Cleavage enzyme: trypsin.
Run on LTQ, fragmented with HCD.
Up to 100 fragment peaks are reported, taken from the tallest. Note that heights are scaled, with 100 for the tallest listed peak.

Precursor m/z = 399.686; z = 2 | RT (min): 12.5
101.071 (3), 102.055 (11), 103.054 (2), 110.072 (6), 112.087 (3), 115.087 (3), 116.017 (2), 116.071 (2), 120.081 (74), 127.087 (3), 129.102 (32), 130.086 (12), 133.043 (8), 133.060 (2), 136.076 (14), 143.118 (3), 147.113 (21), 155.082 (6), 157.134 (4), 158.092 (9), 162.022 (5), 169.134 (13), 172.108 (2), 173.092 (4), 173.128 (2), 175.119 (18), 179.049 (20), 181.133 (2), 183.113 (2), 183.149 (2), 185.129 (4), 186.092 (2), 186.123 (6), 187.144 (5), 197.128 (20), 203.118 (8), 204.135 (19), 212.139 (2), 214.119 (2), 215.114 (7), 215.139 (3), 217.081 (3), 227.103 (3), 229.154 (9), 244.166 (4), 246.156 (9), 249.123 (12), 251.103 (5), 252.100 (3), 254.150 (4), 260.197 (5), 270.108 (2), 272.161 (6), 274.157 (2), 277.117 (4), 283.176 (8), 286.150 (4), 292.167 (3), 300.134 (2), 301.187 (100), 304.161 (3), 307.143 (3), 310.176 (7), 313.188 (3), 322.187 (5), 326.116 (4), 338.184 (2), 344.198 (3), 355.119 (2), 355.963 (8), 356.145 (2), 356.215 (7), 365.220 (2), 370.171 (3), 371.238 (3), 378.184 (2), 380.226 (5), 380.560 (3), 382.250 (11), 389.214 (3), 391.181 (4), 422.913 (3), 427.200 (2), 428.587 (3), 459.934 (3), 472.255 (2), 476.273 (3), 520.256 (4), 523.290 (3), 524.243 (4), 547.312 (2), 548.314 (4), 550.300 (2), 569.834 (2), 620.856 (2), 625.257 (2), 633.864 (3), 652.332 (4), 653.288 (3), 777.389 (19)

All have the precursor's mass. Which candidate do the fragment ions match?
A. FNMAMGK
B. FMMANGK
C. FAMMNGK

The answer is B, FMMANGK. How many b and y ions does each candidate match? 2 for A, 4 for B and 2 for C.

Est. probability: 90%
Ion assignments: 147.11 (y1) | 204.14 (y2) | 389.21 (y4) | 520.26 (y5) | 129.10 (y1-H2O) | 130.09 (y1-NH3) | 186.12 (y2-H2O) | 120.08 (imm. F)